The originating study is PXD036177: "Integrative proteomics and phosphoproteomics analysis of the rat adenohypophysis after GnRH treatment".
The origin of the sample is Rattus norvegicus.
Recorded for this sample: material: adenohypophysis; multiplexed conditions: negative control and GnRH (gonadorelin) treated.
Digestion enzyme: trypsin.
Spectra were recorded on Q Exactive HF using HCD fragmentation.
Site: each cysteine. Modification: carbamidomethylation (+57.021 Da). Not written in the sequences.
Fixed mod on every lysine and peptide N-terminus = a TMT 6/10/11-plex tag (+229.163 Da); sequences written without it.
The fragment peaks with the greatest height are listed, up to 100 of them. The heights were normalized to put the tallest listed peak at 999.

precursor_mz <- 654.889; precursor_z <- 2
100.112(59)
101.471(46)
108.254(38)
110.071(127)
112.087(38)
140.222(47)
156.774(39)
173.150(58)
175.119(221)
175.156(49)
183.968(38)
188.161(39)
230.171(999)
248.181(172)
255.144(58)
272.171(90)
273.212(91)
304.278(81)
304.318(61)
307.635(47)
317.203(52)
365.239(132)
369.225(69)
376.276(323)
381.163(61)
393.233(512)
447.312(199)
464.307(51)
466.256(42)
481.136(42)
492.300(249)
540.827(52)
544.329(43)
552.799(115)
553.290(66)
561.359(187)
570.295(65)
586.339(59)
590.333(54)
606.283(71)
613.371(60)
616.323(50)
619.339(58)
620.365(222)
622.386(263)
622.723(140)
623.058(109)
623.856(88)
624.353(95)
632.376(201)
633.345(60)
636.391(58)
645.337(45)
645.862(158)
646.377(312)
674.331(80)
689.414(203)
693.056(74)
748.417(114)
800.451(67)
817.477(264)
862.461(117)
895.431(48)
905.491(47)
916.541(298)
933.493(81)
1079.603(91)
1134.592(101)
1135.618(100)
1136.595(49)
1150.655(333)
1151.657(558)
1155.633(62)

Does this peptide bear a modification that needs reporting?
No, there is none to report.

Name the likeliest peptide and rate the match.
1. YVQQNAK (0.99)

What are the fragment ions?
230.171 is whole tag; 365.239 is a1; 376.276 is y1; 393.233 is b1; 447.312 is y2; 464.307 is a2; 492.300 is b2; 544.329 is y3-NH3; 561.359 is y3; 620.365 is b3; 646.377 is prec-NH3²⁺; 689.414 is y4; 748.417 is b4; 800.451 is y5-NH3; 817.477 is y5; 862.461 is b5; 916.541 is y6; 933.493 is b6

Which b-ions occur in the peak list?
b1, b2, b3, b4, b5 and b6.

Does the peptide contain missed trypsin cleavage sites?
None.

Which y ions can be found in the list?
y1, y2, y3, y4, y5 and y6.

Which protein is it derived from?
Catechol O-methyltransferase (Comt, P22734), residues 55 to 61.